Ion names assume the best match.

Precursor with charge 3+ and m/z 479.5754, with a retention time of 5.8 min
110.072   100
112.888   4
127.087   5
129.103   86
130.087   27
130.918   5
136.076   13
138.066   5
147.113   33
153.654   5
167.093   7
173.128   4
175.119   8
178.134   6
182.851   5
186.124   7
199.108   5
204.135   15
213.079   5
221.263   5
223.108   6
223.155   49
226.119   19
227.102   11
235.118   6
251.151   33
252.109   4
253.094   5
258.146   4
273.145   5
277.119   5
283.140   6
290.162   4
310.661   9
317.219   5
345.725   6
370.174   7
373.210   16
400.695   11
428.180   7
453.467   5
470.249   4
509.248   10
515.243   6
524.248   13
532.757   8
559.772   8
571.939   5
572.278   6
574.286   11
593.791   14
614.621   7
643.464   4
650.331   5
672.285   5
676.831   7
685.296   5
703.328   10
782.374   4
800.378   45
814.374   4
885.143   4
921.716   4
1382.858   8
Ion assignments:
y1: 147.113
y3: 373.210
y5: 574.286
y6: 703.328
y7: 800.378
y7 2+: 400.695
y11 2+: 593.791
y12 2+: 650.331
b2: 251.151
b5: 509.248
b10 2+: 532.757
y1-H2O: 129.103
y1-NH3: 130.087
y2-H2O: 258.146
y7-H2O: 782.374
b6-NH3 2+: 310.661
b10-NH3 2+: 524.248
b11-H2O 2+: 572.278
a2: 223.155
int. PE-CO: 199.108
int. PE: 227.102
int. PESN: 428.180
Imm-H: 110.072
Sequences that fit:
1. HISGNKPESNPEK 99%
Molecular formula: C60H97N19O22 | Calculated mass: 1435.7056 Da | Matched intensity: 67% | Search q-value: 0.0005 | Protein: Inactive metallocarboxypeptidase ECM14 (ECM14, P38836) | Residues: 160-172 | Protein's organism: Saccharomyces cerevisiae | Specificity: one end was not made by the enzyme

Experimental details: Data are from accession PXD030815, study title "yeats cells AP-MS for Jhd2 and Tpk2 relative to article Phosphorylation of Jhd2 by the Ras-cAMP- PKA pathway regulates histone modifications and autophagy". Organism of origin: Saccharomyces cerevisiae. The sample: material: affinity-purified protein complexes from cell lysate; medium: YPD rich medium; time: grown to OD600 1.0; extract: anti-FLAG or IgG bead affinity purification, on-bead trypsin digest. Peptides were produced with trypsin as the protease. The measurements used Q Exactive HF as the mass spectrometer and HCD for fragmentation.